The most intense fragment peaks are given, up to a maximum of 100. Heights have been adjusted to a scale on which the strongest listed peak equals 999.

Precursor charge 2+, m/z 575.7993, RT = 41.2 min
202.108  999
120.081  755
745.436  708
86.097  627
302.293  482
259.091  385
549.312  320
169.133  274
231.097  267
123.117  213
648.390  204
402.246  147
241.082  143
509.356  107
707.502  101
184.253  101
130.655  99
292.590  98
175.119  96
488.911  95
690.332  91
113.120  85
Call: EEFPVFGGIR (confidence 0.65); EEFPVFGGLR (confidence 0.35)
I/L variants: identical fragment masses.
Precursor neutral mass: 1149.584 Da
What each peak is, assuming the first:
86.097  immonium L/I
120.081  immonium F
175.119  y1
231.097  a2
241.082  b2-H2O
259.091  b2
402.246  y4
549.312  y5
648.390  y6
745.436  y7

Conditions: Organisms in this study: Hordeum vulgare and Rhizopus arrhizus. Protein digestion was performed with trypsin. The spectra come from Q Exactive HF, and fragmentation was by HCD.